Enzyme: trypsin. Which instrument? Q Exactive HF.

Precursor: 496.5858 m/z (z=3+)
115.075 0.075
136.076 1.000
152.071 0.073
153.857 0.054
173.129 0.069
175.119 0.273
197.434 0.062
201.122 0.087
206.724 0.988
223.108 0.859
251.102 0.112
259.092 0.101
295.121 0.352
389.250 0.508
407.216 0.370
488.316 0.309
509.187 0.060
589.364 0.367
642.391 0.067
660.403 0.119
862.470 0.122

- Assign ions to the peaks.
  175.119 is y1, 389.250 is y3, 488.316 is y4, 589.364 is y5, 660.403 is y6, 251.102 is b2, 509.187 is b4, 642.391 is y6-H2O, 862.470 is y8-H2O, 223.108 is a2, 173.129 is internal-TV-CO, 201.122 is internal-TV, 259.092 is internal-EE, 136.076 is imm. Y

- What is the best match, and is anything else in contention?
  SYEEVGYATVLTR
Conf.: 99%

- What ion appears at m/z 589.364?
  m/z 589.364: y5, the last 5 residues (TVLTR), charge 1+.

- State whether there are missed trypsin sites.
  No, none.